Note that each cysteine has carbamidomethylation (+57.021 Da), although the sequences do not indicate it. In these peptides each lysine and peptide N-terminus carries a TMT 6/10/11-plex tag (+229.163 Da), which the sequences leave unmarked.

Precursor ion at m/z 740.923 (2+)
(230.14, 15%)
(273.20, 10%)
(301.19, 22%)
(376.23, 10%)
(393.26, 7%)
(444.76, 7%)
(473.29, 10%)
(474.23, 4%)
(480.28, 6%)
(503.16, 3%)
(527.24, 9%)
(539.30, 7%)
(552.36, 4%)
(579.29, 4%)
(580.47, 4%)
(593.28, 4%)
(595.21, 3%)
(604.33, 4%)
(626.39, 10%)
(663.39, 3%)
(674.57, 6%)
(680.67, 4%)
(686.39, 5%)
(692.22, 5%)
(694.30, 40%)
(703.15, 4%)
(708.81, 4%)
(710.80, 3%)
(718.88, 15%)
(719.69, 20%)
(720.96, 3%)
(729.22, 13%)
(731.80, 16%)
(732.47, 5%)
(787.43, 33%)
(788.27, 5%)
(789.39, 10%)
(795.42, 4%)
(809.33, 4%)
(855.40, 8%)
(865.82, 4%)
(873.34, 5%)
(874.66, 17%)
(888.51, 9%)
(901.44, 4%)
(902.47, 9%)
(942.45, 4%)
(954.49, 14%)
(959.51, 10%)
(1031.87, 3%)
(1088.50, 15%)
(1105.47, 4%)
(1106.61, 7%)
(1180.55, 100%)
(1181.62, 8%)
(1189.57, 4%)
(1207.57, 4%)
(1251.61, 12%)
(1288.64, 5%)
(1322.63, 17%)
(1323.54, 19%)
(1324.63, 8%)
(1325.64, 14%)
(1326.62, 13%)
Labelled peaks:
  593.28 y5
  855.40 y7
  954.49 y8
  1180.55 y10
  301.19 b1
  527.24 b3
  626.39 b4
  789.39 b5
  888.51 b6
  959.51 b7
  1106.61 b8
  1207.57 b9
  942.45 b7-NH3
  1088.50 b8-H2O
  1189.57 b9-H2O
  1288.64 b10-H2O
  273.20 a1
  731.80 p-H2O++
  1181.62 y10 M+1
Rank 1: APEVYVAFTVR 99%
Chemical formula: C67[13C]4H110N15[15N]O18
Theoretical neutral mass: 1479.8289 Da
Explained intensity: 41%
Backbone bonds with an ion: 8 of 10
Residues whose order the peaks leave open: P2-E3, V10-R11

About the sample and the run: The material is from Homo sapiens. Recorded for this sample: run type: fraction series; strain: Jurkat; material: cells; health: T-cell acute lymphoblastic leukemia cell line; time: 4 hours; tmt channels: vehicle (DMSO) x3, ALV1 1 µM, ALV2 1 µM; fraction: 6. Proteins were subjected to digestion with trypsin. Peptides were fragmented with CID and the spectra were recorded on Orbitrap Fusion Lumos. Fragment tolerance: 0.5 m/z.